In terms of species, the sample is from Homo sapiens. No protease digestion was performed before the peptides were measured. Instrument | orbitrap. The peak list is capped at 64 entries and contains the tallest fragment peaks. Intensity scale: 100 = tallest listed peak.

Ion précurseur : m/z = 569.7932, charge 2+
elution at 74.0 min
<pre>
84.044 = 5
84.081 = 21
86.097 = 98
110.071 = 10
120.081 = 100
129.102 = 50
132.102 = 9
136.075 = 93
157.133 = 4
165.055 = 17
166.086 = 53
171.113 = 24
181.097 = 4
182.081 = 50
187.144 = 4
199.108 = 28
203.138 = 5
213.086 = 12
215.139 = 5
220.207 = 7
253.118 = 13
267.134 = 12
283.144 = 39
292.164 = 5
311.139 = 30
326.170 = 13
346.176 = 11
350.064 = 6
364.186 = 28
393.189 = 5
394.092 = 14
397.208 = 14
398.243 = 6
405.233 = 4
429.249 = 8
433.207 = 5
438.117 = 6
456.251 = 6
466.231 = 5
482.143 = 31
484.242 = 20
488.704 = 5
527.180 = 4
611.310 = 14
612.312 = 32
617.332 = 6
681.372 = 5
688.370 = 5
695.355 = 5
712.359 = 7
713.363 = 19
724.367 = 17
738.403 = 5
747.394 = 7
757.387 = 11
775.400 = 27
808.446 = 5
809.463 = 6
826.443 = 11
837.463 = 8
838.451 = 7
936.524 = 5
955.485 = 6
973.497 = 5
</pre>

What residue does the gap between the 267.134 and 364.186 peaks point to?
The step is 97.052; proline (P) has residue mass 97.053 and matches it.

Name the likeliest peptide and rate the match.
  KYPDIASPTF (99%)

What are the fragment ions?
y1 (166.086) | y2 (267.134) | y3 (364.186) | b2 (292.164) | b5 (617.332) | b6 (688.370) | b7 (775.400) | b9 (973.497) | y3-H2O (346.176) | y4-H2O (433.207) | b7-H2O (757.387) | b9-H2O (955.485) | internal PT-CO (171.113) | internal PT-H2O (181.097) | internal PT (199.108) | internal PD (213.086) | internal PDI (326.170) | internal PDIA (397.208) | internal PDIAS (484.242) | K-NH3 immonium (84.081) | L/I immonium (86.097) | F immonium (120.081) | Y immonium (136.075)